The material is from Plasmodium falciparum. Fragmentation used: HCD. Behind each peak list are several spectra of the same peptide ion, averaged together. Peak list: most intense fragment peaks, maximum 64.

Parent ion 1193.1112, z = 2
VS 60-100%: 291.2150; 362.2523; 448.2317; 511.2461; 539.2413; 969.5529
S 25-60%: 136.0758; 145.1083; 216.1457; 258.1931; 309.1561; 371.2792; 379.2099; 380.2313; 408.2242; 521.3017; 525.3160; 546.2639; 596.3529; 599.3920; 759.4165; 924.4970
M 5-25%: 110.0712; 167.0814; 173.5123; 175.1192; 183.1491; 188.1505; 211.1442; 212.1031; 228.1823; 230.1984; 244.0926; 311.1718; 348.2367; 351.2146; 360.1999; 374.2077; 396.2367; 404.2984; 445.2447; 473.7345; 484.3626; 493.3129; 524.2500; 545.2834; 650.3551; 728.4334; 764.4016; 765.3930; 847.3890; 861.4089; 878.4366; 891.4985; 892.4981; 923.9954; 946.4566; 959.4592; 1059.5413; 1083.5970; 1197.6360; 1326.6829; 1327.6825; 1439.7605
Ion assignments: 291.2150 [y1]; 362.2523 [y2]; 525.3160 [y3]; 596.3529 [y4]; 759.4165 [y5]; 969.5529 [y7]; 1083.5970 [y8]; 1197.6360 [y9]; 1326.6829 [y10]; 1439.7605 [y11]; 923.9954 [y15++]; 216.1457 [b1]; 379.2099 [b2]; 539.2413 [b3]; 847.3890 [b6]; 946.4566 [b7]; 1059.5413 [b8]; 188.1505 [a1]; 351.2146 [a2]; 511.2461 [a3]; 183.1491 [internal PI-CO]; 211.1442 [internal PI]; 212.1031 [internal PN]; 244.0926 [internal EN]; 309.1561 [internal PPN]; 311.1718 [internal PNV]; 374.2077 [internal PIY]; 408.2242 [internal PPNV]; 445.2447 [internal PIYA]; 521.3017 [internal PPNVI]; 650.3551 [internal PPNVIE]; 136.0758 [immonium Y]; 145.1083 [whole tag]; 924.4970 [y15++ isotope]; 1327.6825 [y10 isotope]
Peptide call: [+144.1021]-AYC[+57.0215]PPNVIENNPIYAYAK[+144.1021] [0.99]
Chemical formula: C104[13C]6H165N25[15N]2O30S
Calculated monoisotopic mass: 2384.2078 Da